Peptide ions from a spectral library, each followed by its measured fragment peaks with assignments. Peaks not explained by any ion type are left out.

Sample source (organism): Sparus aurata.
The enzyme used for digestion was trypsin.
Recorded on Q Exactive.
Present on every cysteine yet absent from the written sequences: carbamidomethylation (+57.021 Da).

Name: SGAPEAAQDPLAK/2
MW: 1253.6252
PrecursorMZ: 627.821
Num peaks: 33
117.066 4 a_2
129.102 19 y_1-H2O
130.086 17 y_1-NH3
141.102 4 internal-AP-CO
145.061 47 b_2
147.113 22 y_1
169.097 5 internal-AP
199.107 60 internal-PE-CO
201.086 5 internal-EA
216.097 13 b_3
218.150 34 y_2
227.102 80 internal-PE
244.092 6 internal-QD
282.181 11 internal-PLA
298.139 36 internal-APE
313.150 5 b_4
369.176 14 internal-APEA
386.166 8 internal-AAQD
428.286 100 y_4
497.234 8 internal-PEAAQ
511.268 8 y_10-H2O²⁺
513.233 6 b_6
520.274 100 y_10²⁺
543.314 18 y_5
555.791 7 y_11²⁺
612.261 51 internal-PEAAQD
654.345 7 y_6-NH3
671.372 15 y_6
742.407 37 y_7
813.446 64 y_8
924.477 6 y_9-H2O
942.486 34 y_9
1039.536 16 y_10
Confidence: 0.99

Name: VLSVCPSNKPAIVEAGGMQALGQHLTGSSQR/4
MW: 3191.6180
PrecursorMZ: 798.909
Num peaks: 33
229.118 18 internal-VE
260.105 24 internal-VC
282.180 100 b_3-H2O
300.190 35 b_3
347.137 27 internal-SVC
381.248 42 b_4-H2O
427.228 36 internal-PSNK
534.260 36 y_5
535.768 19 y_10²⁺
592.311 18 y_11²⁺
595.317 17 internal-PSNKPA
627.829 25 y_12²⁺
635.308 73 y_6
683.346 20 y_13-NH3²⁺
691.858 20 y_13²⁺
748.392 56 y_7
785.889 21 y_15²⁺
786.390 35 y_15²⁺+i
814.398 76 y_16²⁺
849.918 61 y_17²⁺
878.782 35 y_26³⁺
885.450 60 y_8
905.433 18 y_18-H2O²⁺
914.438 53 y_18²⁺
932.124 30 y_27³⁺
963.971 35 y_19²⁺
1070.530 88 y_10
1096.052 15 y_22-NH3²⁺
1104.564 51 y_22²⁺
1105.066 75 y_22²⁺+i
1183.613 44 y_11
1254.656 29 y_12
1382.708 20 y_13
Confidence: 0.99

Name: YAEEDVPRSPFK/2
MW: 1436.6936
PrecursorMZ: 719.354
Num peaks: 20
129.102 9 y_1-H2O
130.086 16 y_1-NH3
136.076 74 imm(Y)
147.113 16 y_1
201.087 9 internal-AE
207.113 58 a_2
235.108 42 b_2
241.081 7 internal-EE-H2O
245.077 8 internal-ED
259.091 12 internal-EE
364.150 16 b_3
493.192 8 b_4
602.302 10 y_10²⁺
637.818 12 y_11²⁺
714.394 7 y_6-NH3
731.418 100 y_6
830.488 35 y_7
945.512 25 y_8
1074.552 24 y_9
1203.595 24 y_10
Confidence: 0.99

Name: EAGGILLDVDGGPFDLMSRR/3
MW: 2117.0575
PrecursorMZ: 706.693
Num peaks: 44
155.081 12 internal-GP
158.092 4 y_1-NH3
173.092 20 a_2
175.118 20 y_1
183.076 24 b_2-H2O
199.180 4 internal-IL-CO
201.087 9 b_2
212.102 10 internal-GGP
227.175 10 internal-IL
228.134 8 internal-GGI
240.097 10 b_3-H2O
297.119 34 b_4-H2O
299.170 4 internal-AGGI
315.129 5 b_4
331.692 5 y_5²⁺
342.201 8 internal-LLD
360.154 5 internal-PFD
400.218 12 a_5
410.202 30 b_5-H2O
417.176 3 internal-GPFD
428.213 6 b_5
523.287 6 b_6-H2O
539.773 4 y_9²⁺
568.286 100 y_10²⁺
625.798 9 y_11²⁺
645.345 4 y_5-NH3
662.375 25 y_5
675.332 27 y_12²⁺
724.338 7 y_13-NH3²⁺
732.847 27 y_13²⁺
733.348 28 y_13²⁺+i
789.388 46 y_14²⁺
789.890 69 y_14²⁺+i
837.424 4 y_15-NH3²⁺
845.930 49 y_15²⁺
846.432 83 y_15²⁺+i
902.478 6 y_16²⁺
930.982 4 y_17²⁺
931.484 8 y_17²⁺+i
959.491 10 y_18²⁺
1004.500 6 y_8-NH3
1118.539 8 y_10-NH3
1135.564 4 y_10
1233.572 4 y_11-NH3
Confidence: 0.99